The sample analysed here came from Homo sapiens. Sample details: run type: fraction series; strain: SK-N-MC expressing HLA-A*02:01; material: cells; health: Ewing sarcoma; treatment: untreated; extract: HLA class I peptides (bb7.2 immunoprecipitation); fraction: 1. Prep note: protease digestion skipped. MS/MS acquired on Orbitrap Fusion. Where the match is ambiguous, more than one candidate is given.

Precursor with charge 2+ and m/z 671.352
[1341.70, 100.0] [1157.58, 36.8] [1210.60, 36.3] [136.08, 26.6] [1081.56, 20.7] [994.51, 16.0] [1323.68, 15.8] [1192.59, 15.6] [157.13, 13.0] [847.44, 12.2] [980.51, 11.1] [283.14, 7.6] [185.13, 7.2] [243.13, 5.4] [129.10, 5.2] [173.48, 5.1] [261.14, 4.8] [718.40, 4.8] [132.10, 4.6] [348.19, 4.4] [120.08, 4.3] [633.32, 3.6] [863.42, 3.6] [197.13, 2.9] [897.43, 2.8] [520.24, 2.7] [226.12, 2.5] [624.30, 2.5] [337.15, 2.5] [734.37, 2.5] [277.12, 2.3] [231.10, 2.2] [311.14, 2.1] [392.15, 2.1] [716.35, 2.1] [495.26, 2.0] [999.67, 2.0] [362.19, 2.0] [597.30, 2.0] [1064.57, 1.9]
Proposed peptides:
  ALYFEDKLTEI (confident)
Modifications: none; Elemental formula: C63H96N12O20; Calculated monoisotopic mass: 1340.6864 Da; Share of listed intensity explained: 87%; Bond coverage: 7 of 10; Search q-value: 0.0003; Species: Homo sapiens; Measured neutral mass: 1340.689 Da
Fragment ions: 132.10 y1, 261.14 y2, 362.19 y3, 718.40 y6, 847.44 y7, 994.51 y8, 1157.58 y9, 185.13 b2, 348.19 b3, 495.26 b4, 624.30 b5, 980.51 b8, 1081.56 b9, 1210.60 b10, 243.13 y2-H2O, 1192.59 b10-H2O, 157.13 a2, 1341.70 precursor, 231.10 internal TE, 277.12 internal FE, 283.14 internal YF-CO, 311.14 internal YF, 392.15 internal FED, 520.24 internal FEDK, 120.08 imm. F, 136.08 imm. Y